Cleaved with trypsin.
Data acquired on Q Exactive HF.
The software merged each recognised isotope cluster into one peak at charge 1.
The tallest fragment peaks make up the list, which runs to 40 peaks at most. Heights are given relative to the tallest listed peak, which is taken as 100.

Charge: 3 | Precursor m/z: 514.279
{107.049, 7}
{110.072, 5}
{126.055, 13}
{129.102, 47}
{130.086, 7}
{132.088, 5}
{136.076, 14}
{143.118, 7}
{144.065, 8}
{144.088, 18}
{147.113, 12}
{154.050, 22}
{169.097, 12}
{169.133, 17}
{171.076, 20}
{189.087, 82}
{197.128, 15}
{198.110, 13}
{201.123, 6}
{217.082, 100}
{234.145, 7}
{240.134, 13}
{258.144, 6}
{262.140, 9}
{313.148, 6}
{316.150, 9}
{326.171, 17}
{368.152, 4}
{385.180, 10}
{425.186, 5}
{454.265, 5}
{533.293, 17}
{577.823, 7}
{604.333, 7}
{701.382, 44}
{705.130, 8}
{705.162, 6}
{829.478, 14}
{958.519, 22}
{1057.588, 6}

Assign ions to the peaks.
y1-18 at 129.102; y1-17 at 130.086; y1 at 147.113; internal-AP at 169.097; internal-PV-28 at 169.133; a2 at 189.087; internal-PV at 197.128; b2 at 217.082; y2 at 234.145; y5-18(2+) at 258.144; b3 at 316.150; internal-PVE at 326.171; internal-PVEK at 454.265; y5 at 533.293; y11(2+) at 577.823; y6 at 604.333; y7 at 701.382; y8 at 829.478; y9 at 958.519; y10 at 1057.588

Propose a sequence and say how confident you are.
SEVAPVEKPAPTTSK
Confidence in the match: 0.99

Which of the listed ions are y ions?
y1, y2, y5, y6, y7, y8, y9, y10 and y11.